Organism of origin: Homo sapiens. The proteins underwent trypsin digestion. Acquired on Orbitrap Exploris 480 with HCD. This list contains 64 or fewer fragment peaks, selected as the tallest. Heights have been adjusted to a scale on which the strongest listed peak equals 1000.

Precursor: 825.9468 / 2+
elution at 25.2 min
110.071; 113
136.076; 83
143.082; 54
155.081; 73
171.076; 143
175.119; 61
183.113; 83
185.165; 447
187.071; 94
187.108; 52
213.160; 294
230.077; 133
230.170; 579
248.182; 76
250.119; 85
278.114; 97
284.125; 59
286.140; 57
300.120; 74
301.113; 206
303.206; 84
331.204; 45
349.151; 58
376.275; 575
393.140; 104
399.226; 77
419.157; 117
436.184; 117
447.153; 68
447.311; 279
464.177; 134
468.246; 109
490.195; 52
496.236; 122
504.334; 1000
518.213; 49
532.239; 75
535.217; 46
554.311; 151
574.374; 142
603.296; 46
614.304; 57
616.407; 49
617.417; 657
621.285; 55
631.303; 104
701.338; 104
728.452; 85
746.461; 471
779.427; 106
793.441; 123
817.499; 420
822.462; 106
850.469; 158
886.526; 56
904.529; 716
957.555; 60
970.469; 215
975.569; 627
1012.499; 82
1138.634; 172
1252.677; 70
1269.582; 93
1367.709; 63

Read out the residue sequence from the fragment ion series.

For precursor m/z 825.9468 and charge 2+: neutral mass 1649.879 Da.

The y-ion series, read from the C-terminus, with a start of 19.018 (water plus a proton):
y1 376.275: +357.257 = K(+229.16)
y2 447.311: +71.036 = A
y3 504.334: +57.023 = G
y4 617.417: +113.083 = L/I
y5 746.461: +129.044 = E
y6 817.499: +71.038 = A
y7 904.529: +87.030 = S
y8 975.569: +71.040 = A
y9 1138.634: +163.065 = Y
y10 1252.677: +114.043 = N
y11 1367.709: +115.032 = D
Between the last y ion and the whole peptide (MH+): 283.18 = an unread stretch

b ions: N-terminus first, starting mass one proton (1.007):
b2 213.160: +212.153 = a gap consistent with L/I + V
b(n) 399.226: +186.066 = a gap consistent with W, or A + D, or E + G

Between the cleavages of b 213.160 and y 1367.709, by the precursor mass: 71.02 = A

Putting the steps together: (212.153 Da)ADNYASAELGAK[TMT6plex]. This is not a full sequence. L stands for leucine or isoleucine, which have the same mass.

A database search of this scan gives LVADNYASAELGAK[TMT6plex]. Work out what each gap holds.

LV weighs 212.152, for the gap of 212.153.
The peptide's calculated mass is 1649.883 Da.

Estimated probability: 0.99
Assigned peaks:
376.275: y1
447.311: y2
504.334: y3
617.417: y4
746.461: y5
817.499: y6
904.529: y7
975.569: y8
1138.634: y9
1252.677: y10
1367.709: y11
213.160: b2
399.226: b4
728.452: y5-H2O
886.526: y7-H2O
957.555: y8-H2O
496.236: b5-NH3
185.165: a2
187.071: internal AD
230.077: internal DN
250.119: internal NY-CO
278.114: internal NY
286.140: internal VAD
301.113: internal ADN
349.151: internal NYA
393.140: internal DNY
436.184: internal NYAS
464.177: internal ADNY
136.076: Y immonium
230.170: intact tag